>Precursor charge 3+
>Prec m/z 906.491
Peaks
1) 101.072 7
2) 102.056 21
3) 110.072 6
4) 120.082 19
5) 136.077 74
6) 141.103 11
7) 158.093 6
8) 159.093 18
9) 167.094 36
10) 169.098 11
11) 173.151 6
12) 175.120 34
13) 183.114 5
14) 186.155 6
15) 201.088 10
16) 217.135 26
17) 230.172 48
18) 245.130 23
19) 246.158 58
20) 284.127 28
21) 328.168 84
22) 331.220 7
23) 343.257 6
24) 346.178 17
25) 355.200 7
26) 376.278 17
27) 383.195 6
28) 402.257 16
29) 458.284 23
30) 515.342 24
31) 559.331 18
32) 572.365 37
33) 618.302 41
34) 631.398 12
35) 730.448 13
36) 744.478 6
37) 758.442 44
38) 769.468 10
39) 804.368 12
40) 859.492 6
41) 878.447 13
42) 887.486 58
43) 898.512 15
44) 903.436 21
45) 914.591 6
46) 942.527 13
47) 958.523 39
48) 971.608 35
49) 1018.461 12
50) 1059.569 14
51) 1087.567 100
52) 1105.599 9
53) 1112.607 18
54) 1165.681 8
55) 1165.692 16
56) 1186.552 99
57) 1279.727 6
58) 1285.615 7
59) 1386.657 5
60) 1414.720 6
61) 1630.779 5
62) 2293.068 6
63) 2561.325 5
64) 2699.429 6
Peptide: (+229.16)-IDTPIEVDYYNH(+57.02)GGILPFVLR
Conf.: leaning, 75%
Measured neutral mass: 2716.451 Da
Fragment ions: 102.06 (imm(E)), 110.07 (imm(H)), 120.08 (imm(F)), 136.08 (imm(Y)), 158.09 (y1-NH3), 175.12 (y1), 230.17 (tag ion), 343.26 (b1), 458.28 (b2), 559.33 (b3), 631.40 (y5), 744.48 (y6), 769.47 (b5), 898.51 (b6), 914.59 (y8), 971.61 (y9), 1112.61 (b8), 1165.68 (y10), 1279.73 (y11)

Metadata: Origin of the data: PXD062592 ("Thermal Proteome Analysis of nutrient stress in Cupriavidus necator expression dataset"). Source organism: Cupriavidus necator H16. Sample conditions: strain: H16; material: cells. Peptides were produced with trypsin as the protease. Instrument | Q Exactive. Fragments with a clear isotope pattern were recalculated as singly charged ions.